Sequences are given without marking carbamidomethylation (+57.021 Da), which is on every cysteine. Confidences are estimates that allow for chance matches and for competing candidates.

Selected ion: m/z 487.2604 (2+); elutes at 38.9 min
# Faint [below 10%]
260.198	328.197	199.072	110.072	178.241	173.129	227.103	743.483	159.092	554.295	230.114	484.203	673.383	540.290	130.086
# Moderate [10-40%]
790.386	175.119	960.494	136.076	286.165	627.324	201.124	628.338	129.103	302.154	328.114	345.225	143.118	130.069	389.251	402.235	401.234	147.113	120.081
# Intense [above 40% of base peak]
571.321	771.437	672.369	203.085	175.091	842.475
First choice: MAVTPEGIR
Estimated probability: 99%
Next best: n/a
PTMs: none
Elemental formula: C41H72N12O13S
Share of listed intensity explained: 61%
Bond coverage: 6 of 8
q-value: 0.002
Cleavage: one end was not made by the enzyme
Ions assigned:
175.119: y1
345.225: y3
571.321: y5
286.165: y5 2+
672.369: y6
771.437: y7
842.475: y8
203.085: b2
302.154: b3
328.197: y3-NH3
554.295: y5-NH3
175.091: a2
173.129: VT-CO internal
201.124: VT internal
227.103: PE internal

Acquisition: Biological source: Moorella thermoacetica ATCC 39073. The protease here was trypsin. The instrument was Orbitrap Fusion Lumos, and the fragmentation method was HCD.